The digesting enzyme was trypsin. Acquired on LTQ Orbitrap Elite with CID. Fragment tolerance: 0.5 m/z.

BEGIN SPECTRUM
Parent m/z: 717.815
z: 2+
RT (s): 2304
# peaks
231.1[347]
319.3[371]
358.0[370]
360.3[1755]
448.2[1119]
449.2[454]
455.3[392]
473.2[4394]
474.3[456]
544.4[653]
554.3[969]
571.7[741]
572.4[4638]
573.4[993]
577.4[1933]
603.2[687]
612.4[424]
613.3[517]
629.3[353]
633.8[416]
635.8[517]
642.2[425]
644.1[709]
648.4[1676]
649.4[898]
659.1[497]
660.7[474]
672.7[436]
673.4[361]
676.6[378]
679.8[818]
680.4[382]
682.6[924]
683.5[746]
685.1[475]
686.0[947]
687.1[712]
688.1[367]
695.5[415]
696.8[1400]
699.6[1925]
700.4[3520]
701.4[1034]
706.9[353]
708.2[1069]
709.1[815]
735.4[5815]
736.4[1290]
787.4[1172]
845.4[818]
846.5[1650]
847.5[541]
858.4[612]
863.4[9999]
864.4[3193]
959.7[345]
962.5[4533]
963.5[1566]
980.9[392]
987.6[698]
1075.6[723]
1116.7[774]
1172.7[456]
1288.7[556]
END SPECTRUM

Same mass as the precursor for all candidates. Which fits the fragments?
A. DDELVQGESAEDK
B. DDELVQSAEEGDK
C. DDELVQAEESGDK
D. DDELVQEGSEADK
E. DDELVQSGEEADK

B: DDELVQSAEEGDK.

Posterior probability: 0.99
Assigned peaks:
ion	m/z
y8	863.4
y7	735.4
b5	572.4
y9	962.5
b4	473.2
b6	700.4
y8 M+1	864.4
y5	577.4
b3	360.3
y6	648.4
y8-NH3	846.5
y9 M+1	963.5
y7 M+1	736.4
b7	787.4
y4	448.2
b6 M+1	701.4
b5 M+1	573.4
b5-H2O	554.3
y6 M+1	649.4
y8-H2O	845.4
b10	1116.7
y10	1075.6
b9	987.6
a5	544.4
b8	858.4
b12	1288.7
y8-NH3 M+1	847.5
b4 M+1	474.3
y4 M+1	449.2
b4-H2O	455.3
y3	319.3
b2	231.1